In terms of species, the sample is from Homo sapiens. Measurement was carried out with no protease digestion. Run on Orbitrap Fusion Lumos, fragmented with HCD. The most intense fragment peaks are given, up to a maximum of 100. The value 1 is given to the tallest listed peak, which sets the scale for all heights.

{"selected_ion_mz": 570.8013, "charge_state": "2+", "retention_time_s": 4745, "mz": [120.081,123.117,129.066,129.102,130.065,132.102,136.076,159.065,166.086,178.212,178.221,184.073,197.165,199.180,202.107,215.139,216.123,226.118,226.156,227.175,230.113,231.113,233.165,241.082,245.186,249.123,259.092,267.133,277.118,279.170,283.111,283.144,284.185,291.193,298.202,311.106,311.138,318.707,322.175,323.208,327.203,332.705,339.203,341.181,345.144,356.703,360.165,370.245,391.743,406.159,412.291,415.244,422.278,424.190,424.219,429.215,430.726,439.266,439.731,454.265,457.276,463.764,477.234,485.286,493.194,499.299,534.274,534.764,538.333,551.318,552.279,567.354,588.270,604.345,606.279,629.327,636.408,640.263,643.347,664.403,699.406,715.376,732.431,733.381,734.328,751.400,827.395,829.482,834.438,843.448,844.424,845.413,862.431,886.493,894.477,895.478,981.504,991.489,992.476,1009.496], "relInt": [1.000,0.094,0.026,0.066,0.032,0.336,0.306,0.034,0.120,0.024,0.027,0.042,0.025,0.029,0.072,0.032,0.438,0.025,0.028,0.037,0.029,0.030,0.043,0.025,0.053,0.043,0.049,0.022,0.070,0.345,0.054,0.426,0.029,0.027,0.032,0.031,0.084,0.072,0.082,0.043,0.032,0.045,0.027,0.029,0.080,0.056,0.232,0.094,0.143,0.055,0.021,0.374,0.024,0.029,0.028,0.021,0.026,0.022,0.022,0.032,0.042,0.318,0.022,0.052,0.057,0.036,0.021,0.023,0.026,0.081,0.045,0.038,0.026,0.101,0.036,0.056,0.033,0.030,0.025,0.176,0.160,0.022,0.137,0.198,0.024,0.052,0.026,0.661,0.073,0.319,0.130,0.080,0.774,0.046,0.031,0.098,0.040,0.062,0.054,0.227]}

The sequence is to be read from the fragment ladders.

Neutral mass 1139.588 Da (precursor m/z 570.8013, 2+).

b ions in order from the N-terminus, measured from a proton (1.007):
b ion 370.245: +369.238 = an unread stretch
b ion 457.276: +87.031 = S
b ion 604.345: +147.069 = F
b ion 733.381: +129.036 = E
b ion 862.431: +129.050 = E
b ion 1009.496: +147.065 = F
The whole peptide (MH+ - H2O) lies 113.09 above the last b ion, matching L/I

Result: [369.238 Da]SFEEFL, incomplete where a mass is shown. Read L as L or I.

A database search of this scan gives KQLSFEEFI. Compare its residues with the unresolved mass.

369.238: KQL, 369.238 by calculation
Peptide mass: 1139.586 Da (calculated).

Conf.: 99%
Fragment assignments:
  132.102 y1
  279.170 y2
  370.245 b3
  457.276 b4
  604.345 b5
  733.381 b6
  862.431 b7
  1009.496 b8
  439.266 b4-H2O
  715.376 b6-H2O
  844.424 b7-H2O
  991.489 b8-H2O
  992.476 b8-NH3
  834.438 a7
  981.504 a8
  406.159 FEE internal
  477.234 LSFE internal
  493.194 SFEE internal
  120.081 imm. F